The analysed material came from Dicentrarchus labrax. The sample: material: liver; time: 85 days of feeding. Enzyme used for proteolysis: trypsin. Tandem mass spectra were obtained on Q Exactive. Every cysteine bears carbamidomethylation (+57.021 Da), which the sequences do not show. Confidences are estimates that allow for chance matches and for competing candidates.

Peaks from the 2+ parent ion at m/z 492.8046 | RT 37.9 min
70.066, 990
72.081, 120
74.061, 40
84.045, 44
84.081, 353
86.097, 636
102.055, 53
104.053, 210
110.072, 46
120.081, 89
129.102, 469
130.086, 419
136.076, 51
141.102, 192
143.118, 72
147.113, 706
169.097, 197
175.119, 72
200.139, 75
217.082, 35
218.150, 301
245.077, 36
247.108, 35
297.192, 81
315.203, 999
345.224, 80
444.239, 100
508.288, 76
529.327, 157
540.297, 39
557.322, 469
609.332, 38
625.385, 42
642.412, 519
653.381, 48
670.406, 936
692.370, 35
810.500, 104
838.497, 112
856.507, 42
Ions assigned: 147.113 -> y1, 218.150 -> y2, 315.203 -> y3, 444.239 -> b4, 557.322 -> b5, 670.406 -> b6, 838.497 -> b8, 129.102 -> y1-18, 130.086 -> y1-17, 200.139 -> y2-18, 297.192 -> y3-18, 540.297 -> b5-17, 653.381 -> b6-17, 529.327 -> a5, 642.412 -> a6, 810.500 -> a8, 141.102 -> internal-PA-28, 169.097 -> internal-PA, 70.066 -> P immonium, 72.081 -> V immonium, 84.081 -> K-17 immonium, 86.097 -> L/I immonium, 104.053 -> M immonium
Hits:
- RVMGLLPAK | 99%
Formula: C44H81N13O10S; Bonds covered: 5 of 8; Observed mass: 983.595 Da